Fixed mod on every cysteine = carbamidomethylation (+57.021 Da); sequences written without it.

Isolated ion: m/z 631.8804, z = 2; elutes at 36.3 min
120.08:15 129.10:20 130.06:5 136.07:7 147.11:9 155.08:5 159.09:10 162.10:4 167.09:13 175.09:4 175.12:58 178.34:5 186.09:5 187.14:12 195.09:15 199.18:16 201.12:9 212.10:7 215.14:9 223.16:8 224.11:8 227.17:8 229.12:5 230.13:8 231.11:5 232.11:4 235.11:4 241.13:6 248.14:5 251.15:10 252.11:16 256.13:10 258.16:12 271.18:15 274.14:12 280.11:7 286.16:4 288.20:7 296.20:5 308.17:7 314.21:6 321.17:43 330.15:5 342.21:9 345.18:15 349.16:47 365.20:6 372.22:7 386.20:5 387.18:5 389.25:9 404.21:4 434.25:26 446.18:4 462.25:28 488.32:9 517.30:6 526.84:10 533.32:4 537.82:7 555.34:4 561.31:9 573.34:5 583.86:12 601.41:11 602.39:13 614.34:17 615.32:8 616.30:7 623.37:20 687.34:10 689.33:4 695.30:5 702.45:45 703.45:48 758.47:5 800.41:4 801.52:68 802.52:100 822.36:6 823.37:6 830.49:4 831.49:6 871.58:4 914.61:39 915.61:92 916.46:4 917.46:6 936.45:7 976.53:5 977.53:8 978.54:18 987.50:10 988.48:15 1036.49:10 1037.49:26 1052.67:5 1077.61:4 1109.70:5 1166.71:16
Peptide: PGGHLVTLVTLR (prob. 99%)
Bond coverage: 10 of 11
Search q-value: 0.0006
Source protein: Indolethylamine N-methyltransferase (Inmt, P40936)
Location: 190-201
Order not fixed by the main ion series: P1-G2
Interpreted peaks: {"b_2": 155.08, "y_1": 175.12, "b_3": 212.10, "int. GGH": 252.11, "y_2-NH3": 271.18, "y_2": 288.20, "int. LVT-H2O": 296.20, "int. GHL": 308.17, "int. LVT": 314.21, "a_4": 321.17, "b_4": 349.16, "int. GGHL": 365.20, "y_3-NH3": 372.22, "y_3": 389.25, "a_5": 434.25, "b_5": 462.25, "y_4": 488.32, "a_6": 533.32, "b_6": 561.31, "y_5": 601.41, "p-NH3^2+": 623.37, "y_6": 702.45, "y_7": 801.52, "y_8": 914.61}

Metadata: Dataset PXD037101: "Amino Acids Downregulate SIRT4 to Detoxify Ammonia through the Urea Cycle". The sample derives from Mus musculus. Experimental condition: material: liver; extract: carbamyl-lysine peptide immunoenrichment. Protein cleavage by trypsin. Instrument used: Orbitrap Fusion Lumos. Fragmentation used: HCD.